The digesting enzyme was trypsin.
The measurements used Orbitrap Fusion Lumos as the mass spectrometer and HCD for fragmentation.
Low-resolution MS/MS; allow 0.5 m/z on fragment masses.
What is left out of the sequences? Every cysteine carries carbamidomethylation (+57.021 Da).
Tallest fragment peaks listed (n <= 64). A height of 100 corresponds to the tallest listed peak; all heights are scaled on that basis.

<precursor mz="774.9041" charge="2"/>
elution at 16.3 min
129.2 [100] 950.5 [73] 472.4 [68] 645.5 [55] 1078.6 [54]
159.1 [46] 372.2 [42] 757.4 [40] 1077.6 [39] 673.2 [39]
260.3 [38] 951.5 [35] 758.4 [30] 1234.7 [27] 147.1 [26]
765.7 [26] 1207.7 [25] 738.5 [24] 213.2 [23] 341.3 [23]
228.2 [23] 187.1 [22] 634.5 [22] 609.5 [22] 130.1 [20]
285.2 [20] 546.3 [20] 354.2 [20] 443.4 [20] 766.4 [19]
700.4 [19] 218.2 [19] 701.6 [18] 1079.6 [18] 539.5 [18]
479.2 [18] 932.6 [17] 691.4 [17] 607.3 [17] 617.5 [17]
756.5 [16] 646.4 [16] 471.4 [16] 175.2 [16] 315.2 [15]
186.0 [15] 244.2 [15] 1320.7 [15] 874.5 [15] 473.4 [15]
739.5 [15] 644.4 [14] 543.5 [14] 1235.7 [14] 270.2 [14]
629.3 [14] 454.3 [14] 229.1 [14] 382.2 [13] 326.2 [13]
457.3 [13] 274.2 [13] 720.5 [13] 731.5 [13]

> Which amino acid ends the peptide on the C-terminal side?
It is lysine (K).

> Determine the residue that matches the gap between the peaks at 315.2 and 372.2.
With a residue mass of 57.0, glycine (G) matches the gap of 57.0.

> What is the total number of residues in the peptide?
Residue count: 14.

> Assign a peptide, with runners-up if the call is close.
SVQGVKPDEHPDLK (prob. 0.99)

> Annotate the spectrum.
129.2 [y1-H2O+], 147.1 [y1+], 159.1 [a2+], 187.1 [b2+], 260.3 [y2+], 315.2 [b3+], 354.2 [b4-H2O+], 372.2 [b4+], 443.4 [a5+], 454.3 [b5-NH3+ or y4-H2O+], 471.4 [b5+], 472.4 [y4+], 473.4 [y4+ 13C], 609.5 [y5+], 645.5 [b12++], 731.5 [y13++], 738.5 [y6+], 739.5 [y6+ 13C], 950.5 [y8+], 951.5 [y8+ 13C], 1077.6 [b10+], 1078.6 [y9+], 1079.6 [y9+ 13C], 1234.7 [y11+], 1235.7 [y11+ 13C]

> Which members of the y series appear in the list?
y1, y2, y4, y5, y6, y8, y9, y11 and y13.

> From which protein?
Uncharacterized protein (A0A913XMG9), residues 238 to 251; it is shared, with other genes numbering 2.